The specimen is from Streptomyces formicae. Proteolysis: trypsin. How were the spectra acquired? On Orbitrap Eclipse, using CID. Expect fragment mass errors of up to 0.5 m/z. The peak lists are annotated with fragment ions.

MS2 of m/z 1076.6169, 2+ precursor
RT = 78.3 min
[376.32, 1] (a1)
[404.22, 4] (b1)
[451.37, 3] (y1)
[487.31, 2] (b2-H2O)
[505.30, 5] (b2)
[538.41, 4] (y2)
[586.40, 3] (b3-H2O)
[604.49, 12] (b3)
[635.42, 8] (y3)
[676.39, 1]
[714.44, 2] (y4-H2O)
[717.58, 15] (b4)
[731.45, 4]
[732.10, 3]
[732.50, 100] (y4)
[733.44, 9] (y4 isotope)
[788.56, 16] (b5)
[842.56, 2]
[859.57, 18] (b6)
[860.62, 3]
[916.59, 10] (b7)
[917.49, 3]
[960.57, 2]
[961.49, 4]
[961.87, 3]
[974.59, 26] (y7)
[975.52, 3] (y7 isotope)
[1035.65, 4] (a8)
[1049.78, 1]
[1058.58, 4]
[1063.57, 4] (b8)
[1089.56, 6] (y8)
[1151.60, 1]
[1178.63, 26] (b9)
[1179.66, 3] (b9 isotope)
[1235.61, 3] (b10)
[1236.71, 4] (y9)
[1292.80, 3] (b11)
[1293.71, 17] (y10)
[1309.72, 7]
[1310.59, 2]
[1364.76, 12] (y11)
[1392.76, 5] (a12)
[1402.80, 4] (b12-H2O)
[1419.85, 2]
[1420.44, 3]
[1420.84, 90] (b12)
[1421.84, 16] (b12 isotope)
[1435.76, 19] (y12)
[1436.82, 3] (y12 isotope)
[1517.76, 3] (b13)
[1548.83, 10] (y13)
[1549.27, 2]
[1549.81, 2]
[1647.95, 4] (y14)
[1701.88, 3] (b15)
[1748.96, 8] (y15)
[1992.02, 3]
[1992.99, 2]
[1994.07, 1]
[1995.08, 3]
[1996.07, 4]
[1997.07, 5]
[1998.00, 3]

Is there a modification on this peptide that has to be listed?
Affirmative: a TMTpro tag on the N-terminus and a TMTpro tag on K16.

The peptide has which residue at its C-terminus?
Lysine, i.e. K.

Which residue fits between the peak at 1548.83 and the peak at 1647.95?
A difference of 99.12 is observed; it matches valine (V), residue mass 99.07.

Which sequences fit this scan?
(tmtpro)-VTVIAAGFDGGQPPSK(tmtpro)
Probability: 99%
Other candidates: -

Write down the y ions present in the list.
y1, y2, y3, y4, y7, y8, y9, y10, y11, y12, y13, y14 and y15.

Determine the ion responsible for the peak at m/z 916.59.
The ion b7 accounts for m/z 916.59: the first 7 residues (VTVIAAG), charge 1+.

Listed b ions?
b1, b2, b3, b4, b5, b6, b7, b8, b9, b10, b11, b12, b13 and b15.

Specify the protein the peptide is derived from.
Cell division protein FtsZ (ftsZ, A0A291Q5K3), residues 305 to 320.